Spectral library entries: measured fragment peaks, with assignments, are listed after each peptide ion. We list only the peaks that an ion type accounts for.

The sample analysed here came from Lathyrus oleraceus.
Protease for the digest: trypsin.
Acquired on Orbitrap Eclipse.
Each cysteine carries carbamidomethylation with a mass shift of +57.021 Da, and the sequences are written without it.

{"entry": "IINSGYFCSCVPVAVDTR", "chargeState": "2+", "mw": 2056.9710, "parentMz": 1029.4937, "x": [199.181, 259.103, 276.167, 308.124, 391.194, 490.260, 561.298, 757.422, 1016.533, 1103.552, 1104.560, 1263.596, 1264.589, 1410.649], "intensity": [238, 95, 708, 98, 186, 108, 164, 1000, 199, 284, 305, 380, 428, 277], "ion": ["a2+", "internal-NSG", "y2+", "internal-SGY", "y3+", "y4+", "y5+", "y7+", "y9+", "y10+", "y10+ M+1", "y11+", "y11+ M+1", "y12+"]}
Reliability: 0.99

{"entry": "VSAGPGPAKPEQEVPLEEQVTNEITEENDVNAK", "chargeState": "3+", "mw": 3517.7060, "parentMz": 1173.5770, "x": [129.101, 183.148, 211.143, 218.149, 315.165, 332.192, 340.187, 345.139, 357.177, 387.150, 431.261, 451.265, 469.229, 484.203, 546.288, 583.272, 597.288, 624.815, 637.329, 660.334, 674.347, 696.357, 722.879, 765.424, 771.360, 772.347, 789.375, 843.940, 918.418, 972.490, 1013.511, 1019.464, 1022.025, 1078.008, 1086.521, 1132.548, 1194.096, 1248.624, 1261.596, 1319.691, 1329.689, 1330.652, 1347.692, 1375.634, 1459.666, 1476.685, 1557.824, 1575.750], "intensity": [47, 93, 78, 64, 60, 206, 175, 44, 43, 63, 102, 53, 211, 48, 66, 100, 315, 114, 53, 166, 55, 160, 42, 113, 43, 41, 206, 44, 199, 67, 42, 522, 80, 58, 98, 291, 66, 213, 131, 93, 48, 64, 1000, 198, 60, 393, 80, 118], "ion": ["y1-H2O+", "internal-PL-CO", "internal-PL", "y2+", "b4+", "y3+", "internal-PLE", "internal-TNE", "internal-QEV", "internal-EQE", "y4+", "internal-PGPAK", "internal-PLEE", "internal-PEQE", "y5+", "internal-PEQEV", "internal-PLEEQ", "b13++", "b8+", "y6+", "b14++", "internal-PLEEQV", "b15++", "b9+", "y7-H2O+", "y7-NH3+", "y7+", "b17++", "y8+", "b19++", "b20-NH3++", "y9+", "b20++", "y19-NH3++", "y19++", "y10+", "b23++", "b13+", "y11+", "a14+", "b14-H2O+", "b14-NH3+", "b14+", "y12+", "y13-NH3+", "y13+", "b16+", "y14+"]}
Reliability: 0.99

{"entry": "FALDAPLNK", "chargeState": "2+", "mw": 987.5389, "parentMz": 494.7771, "x": [84.081, 86.096, 87.055, 120.081, 129.102, 130.086, 147.113, 157.134, 183.150, 185.129, 191.118, 201.124, 211.144, 219.113, 229.119, 243.145, 244.131, 261.156, 300.156, 325.188, 397.209, 453.283, 454.267, 471.294, 542.331, 639.351, 657.357, 770.441, 841.478], "intensity": [103, 290, 27, 1000, 162, 37, 48, 43, 38, 22, 460, 39, 28, 228, 51, 20, 26, 138, 45, 79, 49, 22, 62, 342, 310, 19, 267, 294, 121], "ion": ["immonium K-NH3", "immonium L/I", "immonium N", "immonium F", "y1-H2O+", "y1-NH3+", "y1+", "internal-AL-CO", "internal-PL-CO", "internal-AL", "a2+", "internal-LD-CO", "internal-PL", "b2+", "internal-LD", "y2-H2O+", "y2-NH3+", "y2+", "internal-ALD", "internal-PLN", "internal-LDAP", "y4-H2O+", "y4-NH3+", "y4+", "y5+", "y6-H2O+", "y6+", "y7+", "y8+"]}
Reliability: 0.95

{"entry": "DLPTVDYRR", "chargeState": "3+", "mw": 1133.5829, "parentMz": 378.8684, "x": [86.096, 112.087, 136.076, 158.092, 171.113, 175.119, 181.097, 199.108, 201.123, 229.119, 239.132, 247.646, 305.160, 314.194, 316.151, 320.172, 354.693, 396.211, 405.217, 413.203, 444.739, 445.231, 453.744, 477.257, 494.283, 592.283, 609.310, 690.365, 691.351, 708.379, 732.366, 791.413, 792.398, 809.425], "intensity": [114, 23, 75, 22, 146, 321, 63, 106, 1000, 36, 31, 520, 37, 22, 25, 31, 71, 29, 378, 97, 63, 46, 613, 98, 104, 119, 53, 22, 78, 31, 24, 40, 116, 36], "ion": ["immonium L/I", "immonium R-NH3", "immonium Y", "y1-NH3+", "internal-PT-CO", "y1+", "internal-PT-H2O", "internal-PT", "a2+", "b2+", "y3-NH3++", "y3++", "y4++", "y2-NH3+", "internal-TVD", "internal-YR", "y5++", "y6-H2O++", "y6++", "internal-PTVD", "y7-H2O++", "y7-NH3++", "y7++", "y3-NH3+", "y3+", "y4-NH3+", "y4+", "y5-H2O+", "y5-NH3+", "y5+", "internal-PTVDYR", "y6-H2O+", "y6-NH3+", "y6+"]}
Reliability: 0.99

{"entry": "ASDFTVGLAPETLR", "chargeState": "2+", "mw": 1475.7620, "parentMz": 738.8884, "x": [102.055, 120.080, 175.119, 215.139, 256.093, 274.103, 504.208, 522.224, 615.347, 686.384, 799.468, 856.489, 955.559, 1056.607], "intensity": [70, 129, 63, 44, 108, 98, 96, 51, 330, 356, 149, 1000, 427, 272], "ion": ["immonium E", "immonium F", "y1+", "internal-TL", "b3-H2O+", "b3+", "b5-H2O+", "b5+", "y5+", "y6+", "y7+", "y8+", "y9+", "y10+"]}
Reliability: 0.99